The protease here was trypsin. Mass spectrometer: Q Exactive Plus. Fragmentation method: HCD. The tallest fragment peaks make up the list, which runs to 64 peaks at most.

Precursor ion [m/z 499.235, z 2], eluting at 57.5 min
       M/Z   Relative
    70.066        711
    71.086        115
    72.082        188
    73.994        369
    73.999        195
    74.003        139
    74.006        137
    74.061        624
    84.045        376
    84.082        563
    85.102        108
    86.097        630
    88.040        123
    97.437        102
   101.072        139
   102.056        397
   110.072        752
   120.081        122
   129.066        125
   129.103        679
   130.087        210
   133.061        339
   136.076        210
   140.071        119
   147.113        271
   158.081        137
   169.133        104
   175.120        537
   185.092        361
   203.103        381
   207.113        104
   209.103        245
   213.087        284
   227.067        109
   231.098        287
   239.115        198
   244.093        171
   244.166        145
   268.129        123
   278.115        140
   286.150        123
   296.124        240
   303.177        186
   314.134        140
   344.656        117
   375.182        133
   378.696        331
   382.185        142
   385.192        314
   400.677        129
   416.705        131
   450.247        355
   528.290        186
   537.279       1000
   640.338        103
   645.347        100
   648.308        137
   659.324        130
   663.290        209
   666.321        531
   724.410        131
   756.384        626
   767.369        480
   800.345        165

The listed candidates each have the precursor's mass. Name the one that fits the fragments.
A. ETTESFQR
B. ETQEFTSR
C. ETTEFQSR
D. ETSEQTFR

A fits best.

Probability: 99%
Fragment assignments: [(74.06, "Imm-T"), (84.05, "Imm-E-H2O"), (101.07, "Imm-Q"), (102.06, "a1"), (120.08, "Imm-F"), (175.12, "y1"), (203.10, "a2"), (213.09, "b2-H2O"), (231.10, "b2"), (286.15, "y2-NH3"), (303.18, "y2"), (314.13, "b3-H2O"), (375.18, "y6-H2O²⁺"), (450.25, "y3"), (537.28, "y4"), (648.31, "y5-H2O"), (666.32, "y5"), (767.37, "y6")]